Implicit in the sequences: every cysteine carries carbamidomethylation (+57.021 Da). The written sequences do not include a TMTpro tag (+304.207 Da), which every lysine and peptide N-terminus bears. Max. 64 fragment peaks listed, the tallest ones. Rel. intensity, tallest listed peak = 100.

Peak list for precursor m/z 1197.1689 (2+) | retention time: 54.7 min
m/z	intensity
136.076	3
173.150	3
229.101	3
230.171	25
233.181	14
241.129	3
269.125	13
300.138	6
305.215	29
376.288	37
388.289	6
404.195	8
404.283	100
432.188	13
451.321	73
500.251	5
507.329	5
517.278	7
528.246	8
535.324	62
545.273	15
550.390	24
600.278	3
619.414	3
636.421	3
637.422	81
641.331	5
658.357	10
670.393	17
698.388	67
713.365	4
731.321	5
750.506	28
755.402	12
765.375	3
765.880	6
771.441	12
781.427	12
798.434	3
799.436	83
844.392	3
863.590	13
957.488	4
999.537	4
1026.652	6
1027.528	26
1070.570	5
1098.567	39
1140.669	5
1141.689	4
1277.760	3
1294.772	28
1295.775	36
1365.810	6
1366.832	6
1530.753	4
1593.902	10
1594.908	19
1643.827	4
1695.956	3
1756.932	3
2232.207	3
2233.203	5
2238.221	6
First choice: VMYTPMAPGNYLISVK with an M+1 precursor - 0.90
PTMs: only the fixed ones | Calculated monoisotopic mass: 2391.3191 Da | Matched intensity: 84% | Protein: Filamin-B (FLNB, O75369) | Observed mass: 2392.323 Da (M+1 peak) | Order taken from the database: P5-M6, P8-N10
Marked peaks: 451.321 [y1] | 550.390 [y2] | 637.422 [y3] | 750.506 [y4] | 863.590 [y5] | 1026.652 [y6] | 1294.772 [y9] | 1365.810 [y10] | 1593.902 [y12] | 404.283 [b1] | 535.324 [b2] | 698.388 [b3] | 799.436 [b4] | 1027.528 [b6] | 1098.567 [b7] | 619.414 [y3-H2O] | 781.427 [b4-H2O] | 376.288 [a1] | 507.329 [a2] | 670.393 [a3] | 771.441 [a4] | 999.537 [a6] | 1070.570 [a7] | 229.101 [internal PM] | 269.125 [internal PGN] | 300.138 [internal PMA] | 432.188 [internal PGNY] | 545.273 [internal PGNYL] | 658.357 [internal PGNYLI] | 136.076 [Y immonium] | 305.215 [cleaved tag] | 1295.775 [y9 isotope] | 1594.908 [y12 isotope]

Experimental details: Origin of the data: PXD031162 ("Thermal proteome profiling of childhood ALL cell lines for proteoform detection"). The sample was obtained from Homo sapiens. Sample details: material: cells; health: childhood B cell precursor acute lymphoblastic leukemia; extract: soluble protein after heat treatment; fraction: 56. Peptides were generated by digestion with trypsin. How were the spectra acquired? On Q Exactive HF, using HCD.